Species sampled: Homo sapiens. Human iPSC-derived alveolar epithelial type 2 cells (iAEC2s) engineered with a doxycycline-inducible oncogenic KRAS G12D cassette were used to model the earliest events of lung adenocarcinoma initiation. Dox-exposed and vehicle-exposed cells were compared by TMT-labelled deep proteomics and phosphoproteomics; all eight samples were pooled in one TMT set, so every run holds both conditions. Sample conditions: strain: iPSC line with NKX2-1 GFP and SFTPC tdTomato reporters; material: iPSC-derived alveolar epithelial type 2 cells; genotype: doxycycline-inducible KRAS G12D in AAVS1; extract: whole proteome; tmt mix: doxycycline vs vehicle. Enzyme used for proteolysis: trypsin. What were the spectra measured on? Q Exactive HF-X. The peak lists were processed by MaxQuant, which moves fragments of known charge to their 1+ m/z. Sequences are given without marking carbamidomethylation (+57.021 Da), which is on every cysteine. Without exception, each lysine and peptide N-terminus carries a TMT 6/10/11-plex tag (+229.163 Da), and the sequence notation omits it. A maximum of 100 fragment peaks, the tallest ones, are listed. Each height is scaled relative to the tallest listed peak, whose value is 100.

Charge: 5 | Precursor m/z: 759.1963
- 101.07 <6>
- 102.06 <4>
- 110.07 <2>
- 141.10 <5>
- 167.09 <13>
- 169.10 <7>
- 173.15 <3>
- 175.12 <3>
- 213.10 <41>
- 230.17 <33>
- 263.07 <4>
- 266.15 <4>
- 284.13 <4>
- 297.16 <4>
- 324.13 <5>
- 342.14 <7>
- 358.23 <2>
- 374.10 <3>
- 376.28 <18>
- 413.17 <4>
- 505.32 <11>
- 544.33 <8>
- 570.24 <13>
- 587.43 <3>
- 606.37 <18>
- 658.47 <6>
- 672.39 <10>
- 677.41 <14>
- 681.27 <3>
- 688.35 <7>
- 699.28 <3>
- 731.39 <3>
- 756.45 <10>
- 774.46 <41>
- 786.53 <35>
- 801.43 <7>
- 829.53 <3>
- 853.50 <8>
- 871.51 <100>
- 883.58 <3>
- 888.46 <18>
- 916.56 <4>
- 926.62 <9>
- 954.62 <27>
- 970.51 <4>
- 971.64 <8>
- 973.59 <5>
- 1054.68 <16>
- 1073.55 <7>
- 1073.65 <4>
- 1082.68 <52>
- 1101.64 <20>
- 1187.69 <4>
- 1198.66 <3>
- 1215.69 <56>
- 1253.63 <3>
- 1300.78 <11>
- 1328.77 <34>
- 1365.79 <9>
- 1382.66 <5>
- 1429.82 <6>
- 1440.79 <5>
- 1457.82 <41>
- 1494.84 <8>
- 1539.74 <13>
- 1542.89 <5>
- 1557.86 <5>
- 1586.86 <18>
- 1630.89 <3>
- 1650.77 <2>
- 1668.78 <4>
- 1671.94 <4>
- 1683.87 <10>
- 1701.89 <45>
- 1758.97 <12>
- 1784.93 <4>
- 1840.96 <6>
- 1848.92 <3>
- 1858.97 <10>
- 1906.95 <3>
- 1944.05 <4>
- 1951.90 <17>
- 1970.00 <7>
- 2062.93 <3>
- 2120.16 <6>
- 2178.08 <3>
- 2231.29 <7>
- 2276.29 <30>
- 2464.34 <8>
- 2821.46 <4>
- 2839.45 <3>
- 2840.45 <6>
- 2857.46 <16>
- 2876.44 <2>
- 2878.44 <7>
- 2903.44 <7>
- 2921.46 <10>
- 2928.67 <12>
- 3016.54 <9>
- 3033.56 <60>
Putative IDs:
#1 QKNSGQNLEEDM[+15.9949]GQSEQKADPPATEK (99%)
PTMs: oxidation on M12 | Chemical formula: C147[13C]16H267N39[15N]4O57S | Calculated mass: 3790.9455 Da | Precursor mass error: -0.1 ppm | Protein match: GrpE protein homolog 1, mitochondrial (GRPEL1, Q9HAV7) | Observed mass: 3790.945 Da
Explained peaks:
| m/z | ion |
|---|---|
| 101.07 | immonium Q |
| 102.06 | immonium E |
| 141.10 | int PA-CO |
| 169.10 | int PA |
| 230.17 | cleaved tag |
| 263.07 | int DM[+15.9949] |
| 266.15 | int PPA |
| 284.13 | int ADP |
| 358.23 | b1+ |
| 376.28 | y1+ |
| 505.32 | y2+ |
| 544.33 | int KAD |
| 606.37 | y3+ |
| 672.39 | int QKAD |
| 677.41 | y4+ |
| 756.45 | y5-H2O+ |
| 774.46 | y5+ |
| 829.53 | b3+ |
| 853.50 | y6-H2O+ |
| 871.51 | y6+ |
| 916.56 | b4+ |
| 973.59 | b5+ |
| 1073.65 | a6+ |
| 1101.64 | b6+ |
| 1187.69 | a7+ |
| 1198.66 | b7-NH3+ |
| 1215.69 | b7+ |
| 1300.78 | a8+ |
| 1328.77 | b8+ |
| 1429.82 | a9+ |
| 1440.79 | b9-NH3+ |
| 1457.82 | b9+ |
| 1542.89 | y10+ |
| 1586.86 | b10+ |
| 1671.94 | y11+ |
| 1683.87 | b11-H2O+ |
| 1701.89 | b11+ |
| 1758.97 | y12+ |
| 1784.93 | b12-CH4SO+ |
| 1848.92 | b12+ |
| 1944.05 | y14+ |
| 1970.00 | b14-CH4SO+ |
| 2857.46 | b20-CH4SO+ |
| 2903.44 | b20-H2O+ |
| 2921.46 | b20+ |